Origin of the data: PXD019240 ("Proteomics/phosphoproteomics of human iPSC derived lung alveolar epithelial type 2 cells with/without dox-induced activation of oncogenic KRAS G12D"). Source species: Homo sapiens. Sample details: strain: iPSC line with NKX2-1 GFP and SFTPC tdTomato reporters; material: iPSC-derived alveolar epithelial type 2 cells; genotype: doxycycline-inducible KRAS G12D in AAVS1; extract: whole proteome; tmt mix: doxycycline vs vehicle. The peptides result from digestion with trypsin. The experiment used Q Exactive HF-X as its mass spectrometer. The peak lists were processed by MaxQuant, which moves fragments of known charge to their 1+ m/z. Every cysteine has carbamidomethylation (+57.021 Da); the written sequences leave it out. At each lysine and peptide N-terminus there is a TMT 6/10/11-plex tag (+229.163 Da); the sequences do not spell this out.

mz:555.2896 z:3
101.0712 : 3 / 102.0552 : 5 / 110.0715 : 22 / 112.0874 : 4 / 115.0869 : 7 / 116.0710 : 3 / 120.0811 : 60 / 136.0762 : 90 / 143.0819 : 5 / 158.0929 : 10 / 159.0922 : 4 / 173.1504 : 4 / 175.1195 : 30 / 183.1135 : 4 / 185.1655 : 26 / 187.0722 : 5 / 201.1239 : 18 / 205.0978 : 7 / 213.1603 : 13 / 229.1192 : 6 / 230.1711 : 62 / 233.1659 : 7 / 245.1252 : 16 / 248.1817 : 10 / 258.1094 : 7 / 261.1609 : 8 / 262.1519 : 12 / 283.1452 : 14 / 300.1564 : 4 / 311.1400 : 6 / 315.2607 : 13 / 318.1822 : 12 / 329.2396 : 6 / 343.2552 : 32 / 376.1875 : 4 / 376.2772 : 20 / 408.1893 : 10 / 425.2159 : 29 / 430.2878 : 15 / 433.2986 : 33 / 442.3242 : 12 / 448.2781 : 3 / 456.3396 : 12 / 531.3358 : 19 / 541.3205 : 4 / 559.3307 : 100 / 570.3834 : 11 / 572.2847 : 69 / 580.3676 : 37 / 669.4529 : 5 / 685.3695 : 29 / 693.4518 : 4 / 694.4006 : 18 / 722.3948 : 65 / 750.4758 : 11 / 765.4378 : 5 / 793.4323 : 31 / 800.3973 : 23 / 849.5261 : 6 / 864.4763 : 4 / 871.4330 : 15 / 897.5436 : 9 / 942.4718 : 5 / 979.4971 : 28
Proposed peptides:
1) ISEYAADIFYSR (99%)
Chemical formula: C74[13C]4H115N16[15N]O23; Mass error: +0.8 ppm; Explained intensity: 76%; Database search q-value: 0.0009; Protein: Ubiquitin carboxyl-terminal hydrolase 48 (USP48, Q86UV5); Residues: 530-541; Measured neutral mass: 1662.847 Da
Peak identities:
m/z 102.0552: imm E
m/z 112.0874: imm R-NH3
m/z 115.0869: internal-AA-CO
m/z 120.0811: imm F
m/z 136.0762: imm Y
m/z 143.0819: internal-AA
m/z 158.0929: y1-NH3+
m/z 175.1195: y1+
m/z 187.0722: internal-AD
m/z 201.1239: internal-DI-CO
m/z 229.1192: internal-DI
m/z 230.1711: intact tag
m/z 233.1659: internal-IF-CO
m/z 245.1252: y2-NH3+
m/z 258.1094: internal-AAD
m/z 261.1609: internal-IF
m/z 262.1519: y2+
m/z 283.1452: internal-FY-CO
m/z 300.1564: internal-ADI
m/z 311.1400: internal-FY
m/z 315.2607: a1+
m/z 343.2552: b1+
m/z 376.1875: internal-DIF
m/z 408.1893: y3-NH3+
m/z 425.2159: y3+
m/z 430.2878: b2+
m/z 531.3358: a3+
m/z 541.3205: b3-H2O+
m/z 559.3307: b3+
m/z 572.2847: y4+
m/z 685.3695: y5+
m/z 694.4006: a4+
m/z 722.3948: b4+
m/z 765.4378: a5+
m/z 793.4323: b5+
m/z 800.3973: y6+
m/z 864.4763: b6+
m/z 871.4330: y7+
m/z 942.4718: y8+
m/z 979.4971: b7+